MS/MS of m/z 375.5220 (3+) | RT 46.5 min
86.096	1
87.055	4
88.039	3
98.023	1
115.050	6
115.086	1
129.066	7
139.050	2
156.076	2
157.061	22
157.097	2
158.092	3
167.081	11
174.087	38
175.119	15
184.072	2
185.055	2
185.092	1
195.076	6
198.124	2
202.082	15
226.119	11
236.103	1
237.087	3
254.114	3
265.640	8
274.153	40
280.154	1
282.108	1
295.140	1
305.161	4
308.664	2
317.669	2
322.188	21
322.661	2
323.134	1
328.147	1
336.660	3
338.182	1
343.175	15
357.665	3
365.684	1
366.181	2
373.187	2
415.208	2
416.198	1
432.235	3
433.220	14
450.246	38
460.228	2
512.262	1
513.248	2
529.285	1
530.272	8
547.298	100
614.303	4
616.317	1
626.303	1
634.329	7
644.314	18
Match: QQFSSPM(ox)KR
Assignment confidence: highly likely
Formula: C47H77N15O15S; Calculated monoisotopic mass: 1123.5444 Da; Mass error: -0.2 ppm; Bond coverage: 4 of 8; Precursor neutral mass: 1123.544 Da; Cleavage: one end was not made by the enzyme
Ion assignments:
86.096	1 [none]
87.055	4 [none]
88.039	3 [none]
98.023	1 [none]
115.050	6 [none]
115.086	1 [none]
129.066	7 [none]
139.050	2 [none]
156.076	2 [none]
157.061	22 [none]
157.097	2 [internal-SP-CO]
158.092	3 [y1-NH3]
167.081	11 [internal-SP-H2O]
174.087	38 [none]
175.119	15 [y1]
184.072	2 [none]
185.055	2 [none]
185.092	1 [internal-SP]
195.076	6 [none]
198.124	2 [none]
202.082	15 [none]
226.119	11 [none]
236.103	1 [none]
237.087	3 [none]
254.114	3 [none]
265.640	8 [y4-NH3^2]
274.153	40 [y4^2]
280.154	1 [none]
282.108	1 [none]
295.140	1 [none]
305.161	4 [none]
308.664	2 [y5-H2O^2]
317.669	2 [y5^2]
322.188	21 [none]
322.661	2 [none]
323.134	1 [none]
328.147	1 [none]
336.660	3 [none]
338.182	1 [none]
343.175	15 [none]
357.665	3 [none]
365.684	1 [none]
366.181	2 [none]
373.187	2 [internal-PM(ox)K]
415.208	2 [none]
416.198	1 [none]
432.235	3 [y3-H2O]
433.220	14 [y3-NH3]
450.246	38 [y3]
460.228	2 [none]
512.262	1 [none]
513.248	2 [none]
529.285	1 [y4-H2O]
530.272	8 [y4-NH3]
547.298	100 [y4]
614.303	4 [none]
616.317	1 [y5-H2O]
626.303	1 [none]
634.329	7 [y5]
644.314	18 [none]

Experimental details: Conditions of this sample: organism: Saccharomyces cerevisiae. Digest: trypsin. MS2 fragmentation method: HCD.